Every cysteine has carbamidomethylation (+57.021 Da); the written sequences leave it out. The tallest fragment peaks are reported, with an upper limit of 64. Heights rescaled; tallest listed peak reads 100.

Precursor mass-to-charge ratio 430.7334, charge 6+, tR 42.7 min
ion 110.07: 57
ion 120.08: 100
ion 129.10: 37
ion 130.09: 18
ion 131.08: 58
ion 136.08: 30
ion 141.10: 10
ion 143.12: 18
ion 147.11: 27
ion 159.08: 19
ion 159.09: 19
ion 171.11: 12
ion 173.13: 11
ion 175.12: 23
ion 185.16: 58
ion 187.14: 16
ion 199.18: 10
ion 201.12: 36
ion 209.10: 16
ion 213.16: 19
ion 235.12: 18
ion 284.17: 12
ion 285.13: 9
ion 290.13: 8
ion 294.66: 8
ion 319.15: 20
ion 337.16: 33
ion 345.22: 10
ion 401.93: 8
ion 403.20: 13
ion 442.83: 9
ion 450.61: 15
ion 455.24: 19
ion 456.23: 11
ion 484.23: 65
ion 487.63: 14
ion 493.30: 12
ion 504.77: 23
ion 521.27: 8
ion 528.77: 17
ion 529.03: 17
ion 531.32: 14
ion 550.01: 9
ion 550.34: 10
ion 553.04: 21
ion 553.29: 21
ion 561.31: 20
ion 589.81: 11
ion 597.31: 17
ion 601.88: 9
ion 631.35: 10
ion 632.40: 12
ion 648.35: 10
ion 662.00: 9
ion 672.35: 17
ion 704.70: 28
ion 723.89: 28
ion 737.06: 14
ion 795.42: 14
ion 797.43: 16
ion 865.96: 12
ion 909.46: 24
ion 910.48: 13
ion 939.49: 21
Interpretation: VLSAPPHFHFGQTNRTPEFLRK
Match confidence: high
Formula: C119H179N35O30 | Monoisotopic mass: 2578.3557 Da | Mass error: +0.4 ppm | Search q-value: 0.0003
Fragment assignments: 120.08: imm(F), 185.16: a2, 110.07: imm(H), 129.10: y1-H2O, 723.89: y12++, 704.70: y17+++, 147.11: y1, 939.49: y15++, 213.16: b2, 130.09: y1-NH3, 672.35: y16+++, 797.43: y13++, 737.06: y18+++, 865.96: y14++, 631.35: y10++

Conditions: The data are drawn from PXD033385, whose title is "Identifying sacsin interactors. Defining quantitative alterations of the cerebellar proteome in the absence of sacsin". The study's record names Homo sapiens and Mus musculus. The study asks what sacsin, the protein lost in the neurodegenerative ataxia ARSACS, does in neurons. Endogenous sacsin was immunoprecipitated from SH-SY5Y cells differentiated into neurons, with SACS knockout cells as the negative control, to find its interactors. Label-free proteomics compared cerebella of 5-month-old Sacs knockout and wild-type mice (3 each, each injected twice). Protein cleavage by trypsin. Method used for fragmentation: HCD.